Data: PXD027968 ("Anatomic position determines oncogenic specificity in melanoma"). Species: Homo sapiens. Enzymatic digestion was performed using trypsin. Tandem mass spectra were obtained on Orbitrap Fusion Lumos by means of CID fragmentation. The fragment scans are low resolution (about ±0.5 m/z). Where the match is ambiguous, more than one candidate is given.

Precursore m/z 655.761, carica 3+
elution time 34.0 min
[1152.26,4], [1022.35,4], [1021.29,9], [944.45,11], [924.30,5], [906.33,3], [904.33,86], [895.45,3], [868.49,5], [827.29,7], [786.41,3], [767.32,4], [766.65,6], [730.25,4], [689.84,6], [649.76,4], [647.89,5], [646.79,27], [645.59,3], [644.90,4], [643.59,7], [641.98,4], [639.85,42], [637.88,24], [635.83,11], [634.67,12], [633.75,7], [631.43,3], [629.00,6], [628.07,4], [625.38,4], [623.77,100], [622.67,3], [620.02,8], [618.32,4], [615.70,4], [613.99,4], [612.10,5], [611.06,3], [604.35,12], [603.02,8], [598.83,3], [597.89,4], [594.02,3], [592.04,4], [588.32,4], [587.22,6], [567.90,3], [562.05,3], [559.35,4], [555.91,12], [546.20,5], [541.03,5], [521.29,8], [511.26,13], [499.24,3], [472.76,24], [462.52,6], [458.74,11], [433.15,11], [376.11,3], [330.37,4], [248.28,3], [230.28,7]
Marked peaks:
  376.11 y1
  433.15 y2
  472.76 b2++
  511.26 y8++
  521.29 b3++
  559.35 a1
  587.22 b1
  618.32 b5++
  689.84 y9++
  730.25 y5
  827.29 y6
  906.33 y7-H2O
  924.30 y7
  944.45 b2
  1021.29 y8
  1022.35 y8 isotope
Shortlist:
#1 [+229.1629]-K[+229.1629]K[+229.1629]PPPAPEGK[+229.1629]: 0.99
Backbone bonds with an ion: 7 of 9; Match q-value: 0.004; Taxon: Homo sapiens; Neutral mass: 1964.261 Da